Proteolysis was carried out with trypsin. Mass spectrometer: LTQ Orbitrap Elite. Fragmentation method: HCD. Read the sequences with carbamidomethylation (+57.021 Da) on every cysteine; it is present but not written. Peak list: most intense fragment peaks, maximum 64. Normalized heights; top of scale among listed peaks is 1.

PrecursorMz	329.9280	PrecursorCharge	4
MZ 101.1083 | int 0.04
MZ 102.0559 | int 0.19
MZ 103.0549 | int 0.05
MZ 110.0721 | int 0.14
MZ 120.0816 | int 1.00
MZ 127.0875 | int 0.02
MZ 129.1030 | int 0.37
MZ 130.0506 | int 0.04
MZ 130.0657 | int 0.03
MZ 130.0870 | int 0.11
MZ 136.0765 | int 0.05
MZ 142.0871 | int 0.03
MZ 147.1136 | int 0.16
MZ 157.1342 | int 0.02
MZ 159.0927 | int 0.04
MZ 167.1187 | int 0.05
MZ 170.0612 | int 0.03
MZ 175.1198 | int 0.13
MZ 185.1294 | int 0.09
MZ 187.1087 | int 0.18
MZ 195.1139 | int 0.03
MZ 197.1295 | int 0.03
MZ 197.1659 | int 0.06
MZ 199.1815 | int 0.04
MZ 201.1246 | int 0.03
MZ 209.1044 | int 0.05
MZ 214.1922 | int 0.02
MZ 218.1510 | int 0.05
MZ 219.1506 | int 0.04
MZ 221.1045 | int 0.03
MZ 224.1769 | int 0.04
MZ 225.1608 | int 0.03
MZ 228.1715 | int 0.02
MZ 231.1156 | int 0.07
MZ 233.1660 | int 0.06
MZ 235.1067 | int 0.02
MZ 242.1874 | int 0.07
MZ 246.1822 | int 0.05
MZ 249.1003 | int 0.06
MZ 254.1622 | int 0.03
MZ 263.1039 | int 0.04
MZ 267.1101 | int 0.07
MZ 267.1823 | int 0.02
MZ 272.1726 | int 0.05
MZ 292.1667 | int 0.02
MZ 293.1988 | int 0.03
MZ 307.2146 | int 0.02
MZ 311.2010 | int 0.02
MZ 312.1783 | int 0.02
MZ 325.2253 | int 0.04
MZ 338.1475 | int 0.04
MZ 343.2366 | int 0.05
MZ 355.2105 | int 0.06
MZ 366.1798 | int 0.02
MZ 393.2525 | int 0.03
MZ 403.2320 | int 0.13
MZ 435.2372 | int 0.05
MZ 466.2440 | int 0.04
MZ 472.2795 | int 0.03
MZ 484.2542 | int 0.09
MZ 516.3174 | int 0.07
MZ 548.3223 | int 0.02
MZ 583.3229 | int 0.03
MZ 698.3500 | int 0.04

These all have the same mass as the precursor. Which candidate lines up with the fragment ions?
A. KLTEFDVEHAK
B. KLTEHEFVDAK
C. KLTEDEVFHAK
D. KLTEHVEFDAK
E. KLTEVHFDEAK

Final answer: A, KLTEFDVEHAK.

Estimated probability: 99%
Fragment assignments:
- 101.1083: a1
- 102.0559: E immonium
- 110.0721: H immonium
- 120.0816: F immonium
- 129.1030: y1-H2O
- 130.0870: y1-NH3
- 147.1136: y1
- 195.1139: y5+++
- 201.1246: y2-NH3
- 209.1044: HA internal
- 214.1922: a2
- 218.1510: y2
- 224.1769: b2-H2O
- 225.1608: b2-NH3
- 235.1067: FD-CO internal
- 242.1874: b2
- 249.1003: EH-H2O internal
- 263.1039: FD internal
- 267.1101: EH internal
- 292.1667: y5++
- 325.2253: b3-H2O
- 338.1475: EHA internal
- 343.2366: b3
- 355.2105: y3
- 366.1798: VEH internal
- 466.2440: y4-H2O
- 472.2795: b4
- 484.2542: y4
- 583.3229: y5
- 698.3500: y6